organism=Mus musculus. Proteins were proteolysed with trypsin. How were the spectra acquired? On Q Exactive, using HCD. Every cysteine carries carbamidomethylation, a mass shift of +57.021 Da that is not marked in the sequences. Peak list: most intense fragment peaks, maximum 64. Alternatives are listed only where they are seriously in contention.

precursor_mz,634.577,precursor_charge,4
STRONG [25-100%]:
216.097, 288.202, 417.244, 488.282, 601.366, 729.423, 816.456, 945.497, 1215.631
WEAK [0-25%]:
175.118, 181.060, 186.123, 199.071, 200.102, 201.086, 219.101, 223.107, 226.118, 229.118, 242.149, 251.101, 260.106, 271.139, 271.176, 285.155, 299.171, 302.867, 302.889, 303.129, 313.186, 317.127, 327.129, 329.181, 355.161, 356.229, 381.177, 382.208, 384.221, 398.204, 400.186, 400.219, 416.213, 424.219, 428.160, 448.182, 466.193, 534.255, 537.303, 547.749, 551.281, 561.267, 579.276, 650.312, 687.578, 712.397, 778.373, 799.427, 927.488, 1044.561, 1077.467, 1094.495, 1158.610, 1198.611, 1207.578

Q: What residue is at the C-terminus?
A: Arginine (R).

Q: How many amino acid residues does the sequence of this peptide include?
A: Peptide length = 23 residues.

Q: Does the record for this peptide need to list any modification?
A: No.

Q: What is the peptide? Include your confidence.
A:
1. YSSQLAQMQGLIGNVESQLAEIR	99%

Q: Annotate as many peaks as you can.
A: 175.118 is y1, 200.102 is int(AQ), 201.086 is int(AE), 216.097 is int(SQ), 223.107 is a2, 229.118 is int(VE), 242.149 is int(QL), 251.101 is b2, 260.106 is int(QM), 271.139 is int(GNV), 271.176 is y2-NH3, 285.155 is int(IGN), 288.202 is y2, 299.171 is int(QGL), 303.129 is int(SSQ), 313.186 is int(QLA), 317.127 is int(MQG), 329.181 is int(SQL), 384.221 is int(IGNV), 400.219 is y3-NH3, 416.213 is int(SSQL), 417.244 is y3, 448.182 is b4-H2O, 466.193 is b4, 488.282 is y4, 551.281 is a5, 561.267 is b5-H2O, 579.276 is b5, 601.366 is y5, 650.312 is b6, 712.397 is y6-NH3, 729.423 is y6, 778.373 is b7, 799.427 is y7-NH3, 816.456 is y7, 927.488 is y8-H2O, 945.497 is y8, 1044.561 is y9, 1077.467 is b10-NH3, 1094.495 is b10, 1158.610 is y10, 1198.611 is y11-NH3, 1207.578 is b11, 1215.631 is y11

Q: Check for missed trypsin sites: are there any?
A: Zero.

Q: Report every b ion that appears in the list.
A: b2, b4, b5, b6, b7, b10 and b11.

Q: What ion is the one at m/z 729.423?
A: It is y6 at m/z 729.423: the last 6 residues (QLAEIR), charge 1+.